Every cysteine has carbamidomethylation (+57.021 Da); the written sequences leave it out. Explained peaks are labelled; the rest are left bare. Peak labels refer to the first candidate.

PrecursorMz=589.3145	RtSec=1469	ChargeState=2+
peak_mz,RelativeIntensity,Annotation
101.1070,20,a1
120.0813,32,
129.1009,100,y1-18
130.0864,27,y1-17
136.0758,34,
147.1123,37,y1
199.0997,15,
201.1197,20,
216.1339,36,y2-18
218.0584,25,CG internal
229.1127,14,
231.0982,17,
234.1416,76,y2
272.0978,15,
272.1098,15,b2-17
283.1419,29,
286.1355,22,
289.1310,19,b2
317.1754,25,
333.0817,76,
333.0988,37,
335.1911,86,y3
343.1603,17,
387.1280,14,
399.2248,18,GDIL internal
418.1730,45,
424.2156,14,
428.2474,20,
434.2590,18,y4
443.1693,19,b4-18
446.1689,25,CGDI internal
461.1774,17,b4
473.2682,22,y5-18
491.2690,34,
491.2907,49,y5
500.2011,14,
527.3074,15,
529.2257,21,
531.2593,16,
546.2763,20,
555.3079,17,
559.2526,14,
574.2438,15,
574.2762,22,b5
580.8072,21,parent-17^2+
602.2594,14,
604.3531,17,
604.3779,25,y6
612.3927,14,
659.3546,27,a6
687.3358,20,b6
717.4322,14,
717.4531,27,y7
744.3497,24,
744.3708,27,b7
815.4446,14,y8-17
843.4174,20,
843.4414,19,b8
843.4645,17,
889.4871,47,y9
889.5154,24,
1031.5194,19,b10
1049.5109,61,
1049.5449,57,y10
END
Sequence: KCGDILGVTSK, 0.99
Chemical formula: C49H88N14O17S
Calculated monoisotopic mass: 1176.6173 Da
Precursor mass error: -2.4 ppm
Share of listed intensity explained: 53%
Backbone bonds with an ion: 9 of 10
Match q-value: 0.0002
Measured neutral mass: 1176.614 Da
Residues the ladder does not order: G3-D4

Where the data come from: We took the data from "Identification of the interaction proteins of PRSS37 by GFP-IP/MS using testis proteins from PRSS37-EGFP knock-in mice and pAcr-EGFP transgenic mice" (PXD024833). The origin of the sample is Mus musculus. Sample details: material: testis; genotype: PRSS37-EGFP knock-in heterozygous; extract: anti-GFP immunoprecipitation. Protease: trypsin. Mass spectrometer used: TripleTOF 5600.